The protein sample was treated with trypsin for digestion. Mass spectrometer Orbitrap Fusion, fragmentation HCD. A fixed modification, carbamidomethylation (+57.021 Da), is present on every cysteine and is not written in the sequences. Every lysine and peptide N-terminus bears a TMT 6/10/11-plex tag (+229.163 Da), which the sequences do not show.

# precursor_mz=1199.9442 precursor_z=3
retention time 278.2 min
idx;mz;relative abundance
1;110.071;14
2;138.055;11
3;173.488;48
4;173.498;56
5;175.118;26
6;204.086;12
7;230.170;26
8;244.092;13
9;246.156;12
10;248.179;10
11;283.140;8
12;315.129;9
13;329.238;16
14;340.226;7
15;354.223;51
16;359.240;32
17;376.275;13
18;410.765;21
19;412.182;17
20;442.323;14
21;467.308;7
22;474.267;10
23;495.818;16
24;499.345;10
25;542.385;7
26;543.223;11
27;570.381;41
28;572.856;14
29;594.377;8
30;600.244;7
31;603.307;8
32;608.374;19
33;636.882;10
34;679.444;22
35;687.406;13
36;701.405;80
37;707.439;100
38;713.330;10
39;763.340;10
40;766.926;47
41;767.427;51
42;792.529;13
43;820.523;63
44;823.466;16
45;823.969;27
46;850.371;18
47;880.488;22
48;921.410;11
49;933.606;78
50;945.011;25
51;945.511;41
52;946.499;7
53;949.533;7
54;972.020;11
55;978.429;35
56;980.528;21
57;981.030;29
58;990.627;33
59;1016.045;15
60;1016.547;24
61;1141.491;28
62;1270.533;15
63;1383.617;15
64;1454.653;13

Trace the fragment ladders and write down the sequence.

The neutral mass of the precursor (m/z 1199.9442, 3+) is 3596.811 Da.

y series (read from the C-terminus; start 19.018, water plus a proton):
y1 175.118: +156.100 = R
y2 246.156: +71.038 = A
y3 359.240: +113.084 = L/I
y4 474.267: +115.027 = D
y5 603.307: +129.040 = E
y6 763.340: +160.033 = C(+57.02)
y7 850.371: +87.031 = S
y8 921.410: +71.039 = A
y9 978.429: +57.019 = G
y10 1141.491: +163.062 = Y
y11 1270.533: +129.042 = E
y12 1383.617: +113.084 = L/I
y13 1454.653: +71.036 = A
The last y ion falls 2143.17 short of MH+, which corresponds to a gap, left open

b series from the N-terminal end, starting value H+ (1.007):
b1 329.238: +328.231 = V with the terminal +229.16
b2 442.323: +113.085 = L/I
b3 499.345: +57.022 = G
b4 570.381: +71.036 = A
b5 707.439: +137.058 = H
b6 820.523: +113.084 = L/I
b7 933.606: +113.083 = L/I
b8 990.627: +57.021 = G

The complement of y 1454.653 lies 1153.55 from b 990.627: a gap, left open

That gives VLGAHLLG<gap 1153.55>ALEYGASCEDLAR; these steps do not settle the rest. Any L could be I.

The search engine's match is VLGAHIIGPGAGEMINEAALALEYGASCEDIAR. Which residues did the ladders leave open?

1153.55 = PGAGEMINEAAL (calculated 1153.544)
The whole peptide comes to 3596.817 Da, against 3596.811 measured.

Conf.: 99%
Interpreted peaks: 707.439 (b5); 701.405 (b13²⁺); 933.606 (b7); 820.523 (b6); 354.223 (b5²⁺); 767.427 (b14²⁺ 13C); 766.926 (b14²⁺); 570.381 (b4); 945.511 (b17²⁺ 13C); 978.429 (y9); 990.627 (b8); 359.240 (y3); 981.030 (b18²⁺ 13C); 1141.491 (y10); 823.969 (b15²⁺ 13C); 175.118 (y1); 230.170 (tag ion); 945.011 (b17²⁺); 1016.547 (b19²⁺ 13C); 679.444 (a5); 880.488 (b16²⁺); 410.765 (b6²⁺); 980.528 (b18²⁺); 608.374 (b11²⁺); 850.371 (y7); 412.182 (internal-PGAGE); 823.466 (b15²⁺); 329.238 (b1); 495.818 (b8²⁺); 1270.533 (y11); 1383.617 (y12); 1016.045 (b19²⁺); 572.856 (b10²⁺); 442.323 (b2); 110.071 (immonium H); 792.529 (a6); 244.092 (internal-NE); 1454.653 (y13); 246.156 (y2); 921.410 (y8); 543.223 (internal-PGAGEM); 972.020 (b18-NH3²⁺); 636.882 (b12²⁺); 474.267 (y4); 499.345 (b3); 763.340 (y6); 315.129 (internal-NEA); 603.307 (y5); 283.140 (internal-GPGA); 542.385 (a4); 467.308 (b7²⁺)